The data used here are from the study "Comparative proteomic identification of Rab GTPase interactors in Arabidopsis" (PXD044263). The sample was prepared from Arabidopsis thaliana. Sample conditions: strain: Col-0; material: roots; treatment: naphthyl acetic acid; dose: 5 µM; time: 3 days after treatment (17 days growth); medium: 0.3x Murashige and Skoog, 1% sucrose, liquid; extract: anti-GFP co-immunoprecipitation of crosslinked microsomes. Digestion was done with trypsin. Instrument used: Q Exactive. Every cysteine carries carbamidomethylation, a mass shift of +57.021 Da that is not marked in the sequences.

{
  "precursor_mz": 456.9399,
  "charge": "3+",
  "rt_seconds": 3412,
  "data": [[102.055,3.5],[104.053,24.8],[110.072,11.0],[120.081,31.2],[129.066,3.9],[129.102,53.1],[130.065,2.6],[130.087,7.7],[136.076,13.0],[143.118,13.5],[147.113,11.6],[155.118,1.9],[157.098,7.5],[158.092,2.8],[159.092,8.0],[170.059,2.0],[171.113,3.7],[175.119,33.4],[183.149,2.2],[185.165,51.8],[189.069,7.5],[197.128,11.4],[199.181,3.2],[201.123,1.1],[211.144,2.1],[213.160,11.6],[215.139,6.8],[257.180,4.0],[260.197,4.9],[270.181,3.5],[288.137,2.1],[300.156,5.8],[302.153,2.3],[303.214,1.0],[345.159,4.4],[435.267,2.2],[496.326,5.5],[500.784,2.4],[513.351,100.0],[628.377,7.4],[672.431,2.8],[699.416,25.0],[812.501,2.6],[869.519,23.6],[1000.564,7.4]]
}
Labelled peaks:
175.119 → y1
303.214 → y2
513.351 → y4
257.180 → y4^2
628.377 → y5
699.416 → y6
812.501 → y7
869.519 → y8
435.267 → y8^2
1000.564 → y9
500.784 → y9^2
213.160 → b2
270.181 → b3
158.092 → y1-NH3
496.326 → y4-NH3
185.165 → a2
129.102 → int(VG-CO)
143.118 → int(GI-CO)
157.098 → int(VG)
171.113 → int(GI)
183.149 → int(PL-CO)
189.069 → int(MG)
211.144 → int(PL)
288.137 → int(GVM)
300.156 → int(IAD)
302.153 → int(MGI)
345.159 → int(GVMG)
104.053 → imm M
Leading candidate: LVGVMGIADPLKR
ID confidence: confident
Chemical formula: C61H109N17O16S; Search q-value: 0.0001